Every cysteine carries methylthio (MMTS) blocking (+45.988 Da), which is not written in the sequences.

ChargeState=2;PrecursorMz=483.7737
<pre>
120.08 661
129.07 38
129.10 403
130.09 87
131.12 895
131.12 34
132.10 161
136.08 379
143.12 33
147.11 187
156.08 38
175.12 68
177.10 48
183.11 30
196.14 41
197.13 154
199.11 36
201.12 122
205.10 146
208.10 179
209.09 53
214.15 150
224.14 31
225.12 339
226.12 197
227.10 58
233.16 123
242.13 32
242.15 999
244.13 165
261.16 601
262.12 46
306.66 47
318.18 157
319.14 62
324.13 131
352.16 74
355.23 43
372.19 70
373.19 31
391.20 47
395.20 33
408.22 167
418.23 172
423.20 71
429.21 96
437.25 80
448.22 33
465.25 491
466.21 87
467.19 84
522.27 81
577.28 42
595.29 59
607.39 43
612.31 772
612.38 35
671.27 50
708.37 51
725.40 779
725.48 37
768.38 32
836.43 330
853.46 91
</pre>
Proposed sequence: LQIFGFNK
Confidence: 99%
Modifications: none; Molecular formula: C47H71N11O11; Error: -0.6 ppm; Share of listed intensity explained: 66%; Backbone bonds with an ion: 7 of 7; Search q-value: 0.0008; Precursor neutral mass: 965.533 Da; Order not shown by the fragments: none
Explained peaks: 242.15 is b2 | 725.40 is y6 | 612.31 is y5 | 120.08 is imm. F | 261.16 is y2 | 465.25 is y4 | 129.10 is y1-H2O | 225.12 is b2-NH3 | 836.43 is y7-NH3 | 147.11 is y1 | 408.22 is y3 | 244.13 is y2-NH3 | 318.18 is internal IFG | 214.15 is a2 | 205.10 is internal FG | 853.46 is y7 | 466.21 is internal FGFN | 130.09 is y1-NH3 | 352.16 is internal FGF | 319.14 is internal GFN | 595.29 is y5-NH3 | 708.37 is y6-NH3 | 177.10 is internal FG-CO | 391.20 is y3-NH3 | 306.66 is y5^2 | 262.12 is internal FN | 355.23 is b3 | 448.22 is y4-NH3 | 224.14 is b2-H2O

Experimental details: Organism of origin: Marchantia polymorpha. The digesting enzyme was trypsin. Instrument = Orbitrap Exploris 480; fragmentation = HCD.